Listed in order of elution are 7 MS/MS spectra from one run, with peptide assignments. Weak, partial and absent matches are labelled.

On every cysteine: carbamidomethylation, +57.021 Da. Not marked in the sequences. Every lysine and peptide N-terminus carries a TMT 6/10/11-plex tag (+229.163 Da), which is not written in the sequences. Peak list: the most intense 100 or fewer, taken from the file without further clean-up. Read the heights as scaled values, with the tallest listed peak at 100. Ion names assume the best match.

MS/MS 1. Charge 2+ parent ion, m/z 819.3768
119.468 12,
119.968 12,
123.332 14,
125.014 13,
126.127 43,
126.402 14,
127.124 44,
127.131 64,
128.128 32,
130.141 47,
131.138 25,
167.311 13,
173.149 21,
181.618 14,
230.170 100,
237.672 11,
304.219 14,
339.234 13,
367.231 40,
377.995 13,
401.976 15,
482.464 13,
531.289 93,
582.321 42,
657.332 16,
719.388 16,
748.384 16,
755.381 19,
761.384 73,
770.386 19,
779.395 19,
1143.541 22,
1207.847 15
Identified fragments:
* 126.127 = reporter ion
* 127.124 = reporter ion
* 127.131 = reporter ion
* 128.128 = reporter ion
* 130.141 = reporter ion
* 131.138 = reporter ion
* 230.170 = whole tag
* 339.234 = a1
* 367.231 = b1
* 531.289 = y5
* 582.321 = b3
* 748.384 = b5-18
* 770.386 = p-98(2+)
First choice: HTNPSSSS[+79.9663]PGTRT
Conf.: 65%
Alternatives: HTNPS[+79.9663]SSSPGTRT 10%; HTNPSS[+79.9663]SSPGTRT 10%; HTNPSSS[+79.9663]SPGTRT 5%
The doubt is over which residue is modified.
Taxon: Homo sapiens
Measured neutral mass: 1636.739 Da

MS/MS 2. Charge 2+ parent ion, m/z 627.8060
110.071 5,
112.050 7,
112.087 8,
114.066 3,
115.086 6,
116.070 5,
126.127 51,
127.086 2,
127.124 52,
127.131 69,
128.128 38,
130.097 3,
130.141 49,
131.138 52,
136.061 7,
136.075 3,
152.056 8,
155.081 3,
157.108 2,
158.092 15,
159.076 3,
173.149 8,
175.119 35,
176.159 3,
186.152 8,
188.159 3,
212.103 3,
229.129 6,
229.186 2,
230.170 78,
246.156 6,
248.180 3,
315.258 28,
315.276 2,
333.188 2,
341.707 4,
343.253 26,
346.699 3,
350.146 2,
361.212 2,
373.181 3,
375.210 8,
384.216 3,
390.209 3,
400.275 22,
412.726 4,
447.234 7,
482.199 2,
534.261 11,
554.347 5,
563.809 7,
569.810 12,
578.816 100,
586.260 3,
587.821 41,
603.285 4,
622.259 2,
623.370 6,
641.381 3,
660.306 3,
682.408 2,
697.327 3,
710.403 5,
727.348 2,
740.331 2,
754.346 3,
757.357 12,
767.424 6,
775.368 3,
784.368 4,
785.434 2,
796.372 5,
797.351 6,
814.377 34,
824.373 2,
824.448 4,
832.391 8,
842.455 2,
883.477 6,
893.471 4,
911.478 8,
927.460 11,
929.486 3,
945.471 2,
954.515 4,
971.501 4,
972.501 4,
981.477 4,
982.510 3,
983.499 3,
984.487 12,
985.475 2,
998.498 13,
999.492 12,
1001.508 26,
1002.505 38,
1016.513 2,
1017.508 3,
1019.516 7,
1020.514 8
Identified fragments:
* 112.087 = imm(R-17)
* 126.127 = reporter ion
* 127.086 = GP-28 internal
* 127.124 = reporter ion
* 127.131 = reporter ion
* 128.128 = reporter ion
* 130.141 = reporter ion
* 131.138 = reporter ion
* 155.081 = GP internal
* 157.108 = y1-18
* 158.092 = y1-17
* 159.076 = SA internal
* 175.119 = y1
* 212.103 = GPG internal
* 229.129 = y2-17
* 230.170 = whole tag
* 246.156 = y2
* 315.258 = a1
* 333.188 = y3
* 343.253 = b1
* 373.181 = y4-17
* 390.209 = y4
* 400.275 = b2
* 447.234 = y5
* 534.261 = y6
* 554.347 = b4
* 578.816 = p-98(2+)
* 603.285 = y7-98
* 623.370 = b5-98
* 660.306 = y8-98
* 710.403 = b6-98
* 757.357 = y9-98
* 767.424 = b7-98
* 814.377 = y10-98
* 824.448 = b8-98
* 911.478 = b9-98
* 982.510 = b10-98
First choice: LGPGS[+79.9663]SGGSAR
Conf.: 50%
Alternatives: LGPGSS[+79.9663]GGSAR 45%
The doubt is over which residue is modified.
Taxon: Homo sapiens
Measured neutral mass: 1253.597 Da

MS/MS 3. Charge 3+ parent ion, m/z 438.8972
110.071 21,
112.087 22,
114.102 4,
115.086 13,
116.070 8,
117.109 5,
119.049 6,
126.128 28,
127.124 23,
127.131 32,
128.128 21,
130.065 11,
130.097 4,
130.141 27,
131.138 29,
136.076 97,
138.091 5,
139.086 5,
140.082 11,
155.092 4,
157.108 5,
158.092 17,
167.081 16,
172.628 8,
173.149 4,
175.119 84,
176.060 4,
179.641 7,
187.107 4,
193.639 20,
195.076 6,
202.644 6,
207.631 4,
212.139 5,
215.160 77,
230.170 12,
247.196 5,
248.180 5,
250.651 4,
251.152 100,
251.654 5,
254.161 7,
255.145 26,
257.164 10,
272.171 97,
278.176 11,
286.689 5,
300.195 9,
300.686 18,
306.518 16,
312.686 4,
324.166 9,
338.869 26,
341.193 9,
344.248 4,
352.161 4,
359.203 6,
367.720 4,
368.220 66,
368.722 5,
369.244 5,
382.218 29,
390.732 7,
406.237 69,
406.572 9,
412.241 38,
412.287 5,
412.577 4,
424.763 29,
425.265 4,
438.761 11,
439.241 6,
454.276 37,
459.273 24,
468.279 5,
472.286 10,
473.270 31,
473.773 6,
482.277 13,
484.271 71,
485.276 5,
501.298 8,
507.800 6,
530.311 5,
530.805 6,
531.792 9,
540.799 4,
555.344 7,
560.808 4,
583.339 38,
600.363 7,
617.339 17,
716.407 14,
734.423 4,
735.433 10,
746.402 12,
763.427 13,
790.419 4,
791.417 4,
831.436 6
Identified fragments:
* 112.087 = imm(R-17)
* 126.128 = reporter ion
* 127.124 = reporter ion
* 127.131 = reporter ion
* 128.128 = reporter ion
* 130.141 = reporter ion
* 131.138 = reporter ion
* 136.076 = imm(Y)
* 157.108 = y1-18
* 158.092 = y1-17
* 175.119 = y1
* 193.639 = b1(2+)
* 230.170 = whole tag
* 251.152 = b2(2+)
* 251.654 = b2(2+) 13C
* 254.161 = y2-18
* 255.145 = y2-17
* 272.171 = y2
* 300.686 = b3(2+)
* 341.193 = y3-98
* 382.218 = b4(2+)
* 406.237 = p-98(3+)
* 406.572 = p-98(3+) 13C
* 454.276 = y4-98
* 473.270 = b6-98(2+)
* 473.773 = b6-98(2+) 13C
* 484.271 = b2-17
* 485.276 = b2-17 13C
* 501.298 = b2
* 583.339 = b3-17
* 600.363 = b3
* 617.339 = y5-98
* 716.407 = y6-98
* 735.433 = a4
* 746.402 = b4-17
* 763.427 = b4
* 831.436 = y7-98
First choice: RDVYLS[+79.9663]PR
Conf.: 99%
Alternatives: nothing close
PTMs: phosphorylation on S6
Chemical formula: C52[13C]4H93N15[15N]O18P
Precursor mass error: +0.1 ppm
Measured neutral mass: 1313.670 Da

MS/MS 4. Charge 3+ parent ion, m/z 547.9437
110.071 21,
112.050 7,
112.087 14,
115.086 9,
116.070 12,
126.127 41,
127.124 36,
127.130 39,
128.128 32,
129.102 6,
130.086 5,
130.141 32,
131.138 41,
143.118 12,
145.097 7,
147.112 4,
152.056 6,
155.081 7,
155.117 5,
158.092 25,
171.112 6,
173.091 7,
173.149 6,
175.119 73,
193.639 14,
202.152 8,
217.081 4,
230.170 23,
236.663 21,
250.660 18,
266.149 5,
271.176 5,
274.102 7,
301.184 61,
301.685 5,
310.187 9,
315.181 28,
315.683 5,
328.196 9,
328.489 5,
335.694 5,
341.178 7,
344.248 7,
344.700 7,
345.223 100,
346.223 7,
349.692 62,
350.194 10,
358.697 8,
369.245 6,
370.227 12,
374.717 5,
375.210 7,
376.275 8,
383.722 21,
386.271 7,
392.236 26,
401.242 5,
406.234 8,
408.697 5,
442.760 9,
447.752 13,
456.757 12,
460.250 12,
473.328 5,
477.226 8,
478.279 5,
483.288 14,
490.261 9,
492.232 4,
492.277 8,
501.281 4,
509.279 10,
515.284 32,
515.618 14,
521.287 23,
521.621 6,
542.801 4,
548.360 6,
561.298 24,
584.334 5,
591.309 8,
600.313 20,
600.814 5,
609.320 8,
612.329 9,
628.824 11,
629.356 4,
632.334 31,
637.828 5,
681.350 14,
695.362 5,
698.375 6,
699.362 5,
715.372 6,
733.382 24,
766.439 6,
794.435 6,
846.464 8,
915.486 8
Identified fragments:
* 112.087 = imm(R-17)
* 126.127 = reporter ion
* 127.124 = reporter ion
* 127.130 = reporter ion
* 128.128 = reporter ion
* 130.141 = reporter ion
* 131.138 = reporter ion
* 143.118 = GL-28 internal
* 145.097 = TA-28 internal
* 155.081 = TA-18 internal
* 158.092 = y1-17
* 171.112 = GL internal
* 173.091 = TA internal
* 175.119 = y1
* 193.639 = b1(2+)
* 217.081 = TD internal
* 230.170 = whole tag
* 250.660 = b2(2+)
* 271.176 = y2-17
* 274.102 = TDG internal
* 315.181 = b3(2+)
* 315.683 = b3(2+) 13C
* 328.196 = y3-17
* 345.223 = y3
* 346.223 = y3 13C
* 349.692 = b4-98(2+)
* 350.194 = b4-98(2+) 13C
* 386.271 = b1
* 406.234 = b5-98(2+)
* 456.757 = b6-98(2+)
* 460.250 = y4
* 483.288 = b2-17
* 492.277 = b7-98(2+)
* 515.284 = p-98(3+)
* 515.618 = p-98(3+) 13C
* 542.801 = b8-98(2+)
* 561.298 = y5
* 600.313 = b9-98(2+)
* 600.814 = b9-98(2+) 13C
* 612.329 = b3-17
* 628.824 = b10-98(2+)
* 629.356 = b3
* 632.334 = y6
* 698.375 = b4-98
* 715.372 = y7-18
* 733.382 = y7
* 846.464 = y8
* 915.486 = y9-98
First choice: RNES[+79.9663]LTATDGLR
Conf.: 99%
Alternatives: nothing close
PTMs: phosphorylation on S4
Chemical formula: C61[13C]4H114N20[15N]O26P
Precursor mass error: +0.4 ppm
Taxon: Homo sapiens
Measured neutral mass: 1640.809 Da

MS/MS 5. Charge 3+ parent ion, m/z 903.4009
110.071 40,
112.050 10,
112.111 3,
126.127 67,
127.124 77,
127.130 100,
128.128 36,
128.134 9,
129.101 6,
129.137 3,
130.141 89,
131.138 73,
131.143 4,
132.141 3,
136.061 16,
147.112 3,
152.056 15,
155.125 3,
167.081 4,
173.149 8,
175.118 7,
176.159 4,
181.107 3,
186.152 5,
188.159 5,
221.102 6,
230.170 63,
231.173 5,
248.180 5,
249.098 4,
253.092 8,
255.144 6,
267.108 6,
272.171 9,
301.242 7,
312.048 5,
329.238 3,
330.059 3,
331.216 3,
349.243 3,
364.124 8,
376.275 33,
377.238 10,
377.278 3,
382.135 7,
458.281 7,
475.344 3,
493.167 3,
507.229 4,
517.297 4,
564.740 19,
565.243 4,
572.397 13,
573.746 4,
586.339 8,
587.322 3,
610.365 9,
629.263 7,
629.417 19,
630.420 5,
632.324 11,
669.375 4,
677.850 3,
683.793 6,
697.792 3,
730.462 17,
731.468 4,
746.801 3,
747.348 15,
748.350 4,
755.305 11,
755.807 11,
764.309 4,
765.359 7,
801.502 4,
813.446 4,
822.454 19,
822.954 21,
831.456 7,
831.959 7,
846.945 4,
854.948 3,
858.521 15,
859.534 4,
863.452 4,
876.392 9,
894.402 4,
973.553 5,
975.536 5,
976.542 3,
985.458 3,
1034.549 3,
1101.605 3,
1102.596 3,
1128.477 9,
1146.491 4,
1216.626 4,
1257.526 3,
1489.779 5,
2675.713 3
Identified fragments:
* 110.071 = imm(H)
* 126.127 = reporter ion
* 127.124 = reporter ion
* 127.130 = reporter ion
* 128.128 = reporter ion
* 128.134 = reporter ion
* 129.137 = reporter ion
* 130.141 = reporter ion
* 131.138 = reporter ion
* 131.143 = reporter ion
* 132.141 = reporter ion 13C
* 230.170 = whole tag
* 231.173 = whole tag 13C
* 349.243 = a1
* 364.124 = DEH-18 internal
* 376.275 = y1
* 377.238 = b1
* 377.278 = y1 13C
* 382.135 = DEH internal
* 475.344 = y2
* 507.229 = b7-98(2+)
* 517.297 = b3-98
* 564.740 = b8-98(2+)
* 565.243 = b8-98(2+) 13C
* 572.397 = y3
* 629.263 = b9-98(2+)
* 629.417 = y4
* 630.420 = y4 13C
* 632.324 = b4-98
* 697.792 = b10-98(2+)
* 730.462 = y5
* 731.468 = y5 13C
* 747.348 = b5-98
* 748.350 = b5-98 13C
* 755.305 = b11-98(2+)
* 755.807 = b11-98(2+) 13C
* 801.502 = y6
* 858.521 = y7
* 876.392 = b6-98
* 1101.605 = y9
* 1128.477 = b8-98
* 1216.626 = y10
* 1257.526 = b9-98
First choice: FAS[+79.9663]DDEHDEHDENGATGPVK
Conf.: 99%
Alternatives: nothing close
PTMs: phosphorylation on S3
Chemical formula: C105[13C]8H169N28[15N]2O45P
Precursor mass error: +0.1 ppm
Taxon: Homo sapiens
Measured neutral mass: 2707.181 Da

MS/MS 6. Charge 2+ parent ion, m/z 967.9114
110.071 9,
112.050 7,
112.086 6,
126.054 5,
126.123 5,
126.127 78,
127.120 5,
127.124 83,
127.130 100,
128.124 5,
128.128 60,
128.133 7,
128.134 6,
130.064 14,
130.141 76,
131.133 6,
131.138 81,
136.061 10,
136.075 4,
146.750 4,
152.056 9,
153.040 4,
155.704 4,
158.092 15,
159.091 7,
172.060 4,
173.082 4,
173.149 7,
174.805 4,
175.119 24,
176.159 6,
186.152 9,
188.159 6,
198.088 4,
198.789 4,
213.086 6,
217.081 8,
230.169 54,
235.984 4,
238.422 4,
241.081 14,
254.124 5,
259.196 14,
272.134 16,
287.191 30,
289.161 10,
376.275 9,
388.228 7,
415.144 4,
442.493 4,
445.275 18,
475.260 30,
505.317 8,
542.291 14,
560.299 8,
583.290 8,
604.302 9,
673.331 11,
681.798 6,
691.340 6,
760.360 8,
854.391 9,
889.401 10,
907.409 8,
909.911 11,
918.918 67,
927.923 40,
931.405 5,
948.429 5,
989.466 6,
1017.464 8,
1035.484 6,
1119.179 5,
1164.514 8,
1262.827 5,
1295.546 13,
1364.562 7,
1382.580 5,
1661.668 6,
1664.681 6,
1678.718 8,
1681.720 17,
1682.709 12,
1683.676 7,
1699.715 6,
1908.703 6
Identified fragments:
* 112.086 = imm(R-17)
* 126.123 = reporter ion
* 126.127 = reporter ion
* 127.120 = reporter ion
* 127.124 = reporter ion
* 127.130 = reporter ion
* 128.124 = reporter ion
* 128.128 = reporter ion
* 128.133 = reporter ion
* 128.134 = reporter ion
* 130.141 = reporter ion
* 131.133 = reporter ion
* 131.138 = reporter ion
* 158.092 = y1-17
* 159.091 = imm(W)
* 175.119 = y1
* 217.081 = SE internal
* 230.169 = whole tag
* 259.196 = a1
* 272.134 = y3-17
* 287.191 = b1
* 289.161 = y3
* 388.228 = y4
* 445.275 = a2
* 475.260 = y5
* 542.291 = b3-98
* 604.302 = y6
* 673.331 = b4-98
* 760.360 = b5-98
* 889.401 = b6-98
* 918.918 = p-98(2+)
* 931.405 = y9-17
* 948.429 = y9
* 1017.464 = b7-98
* 1164.514 = y11
* 1295.546 = y12
* 1364.562 = y13-98
First choice: GWS[+79.9663]MSEQSEESVGGR
Conf.: 60%
Alternatives: GWSMS[+79.9663]EQSEESVGGR 35%
The doubt is over which residue is modified.
Taxon: Homo sapiens
Measured neutral mass: 1933.808 Da

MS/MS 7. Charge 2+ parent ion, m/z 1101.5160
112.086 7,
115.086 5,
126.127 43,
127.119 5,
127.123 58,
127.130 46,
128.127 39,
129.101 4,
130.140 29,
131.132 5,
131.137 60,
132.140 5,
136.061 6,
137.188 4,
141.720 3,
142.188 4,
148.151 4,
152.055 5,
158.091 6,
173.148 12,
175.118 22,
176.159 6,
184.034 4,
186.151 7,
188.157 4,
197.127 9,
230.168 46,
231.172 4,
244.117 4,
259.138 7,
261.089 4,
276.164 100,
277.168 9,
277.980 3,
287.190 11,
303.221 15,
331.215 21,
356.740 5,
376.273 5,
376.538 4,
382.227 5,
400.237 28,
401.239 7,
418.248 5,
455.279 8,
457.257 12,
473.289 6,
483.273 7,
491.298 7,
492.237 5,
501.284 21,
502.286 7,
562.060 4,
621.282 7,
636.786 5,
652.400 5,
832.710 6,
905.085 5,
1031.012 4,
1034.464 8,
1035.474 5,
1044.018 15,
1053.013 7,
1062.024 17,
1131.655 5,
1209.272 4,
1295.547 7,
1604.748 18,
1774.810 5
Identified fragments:
* 112.086 = imm(R-17)
* 126.127 = reporter ion
* 127.119 = reporter ion
* 127.123 = reporter ion
* 127.130 = reporter ion
* 128.127 = reporter ion
* 130.140 = reporter ion
* 131.132 = reporter ion
* 131.137 = reporter ion
* 132.140 = reporter ion 13C
* 158.091 = y1-17
* 175.118 = y1
* 197.127 = PV internal
* 230.168 = whole tag
* 231.172 = whole tag 13C
* 259.138 = y2-17
* 261.089 = ME internal
* 276.164 = y2
* 277.168 = y2 13C
* 303.221 = a1
* 331.215 = b1
* 400.237 = b2-18
* 401.239 = b2-18 13C
* 418.248 = b2
* 492.237 = y4
* 501.284 = b3-98
* 502.286 = b3-98 13C
* 621.282 = y5
* 1034.464 = y9
* 1035.474 = y9 13C
First choice: TST[+79.9663]PVIMEGVQEETDTR
Conf.: 95%
Alternatives: nothing close
PTMs: phosphorylation on T3
Chemical formula: C85[13C]4H150N22[15N]O37PS
Precursor mass error: +2.2 ppm
Taxon: Homo sapiens
Measured neutral mass: 2201.017 Da

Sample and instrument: Species: Homo sapiens. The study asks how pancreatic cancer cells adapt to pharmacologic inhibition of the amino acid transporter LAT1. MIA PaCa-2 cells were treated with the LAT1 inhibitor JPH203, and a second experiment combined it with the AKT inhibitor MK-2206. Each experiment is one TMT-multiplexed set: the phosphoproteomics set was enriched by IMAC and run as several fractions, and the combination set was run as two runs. Proteins were subjected to digestion with trypsin. The mass spectrometer was Q Exactive.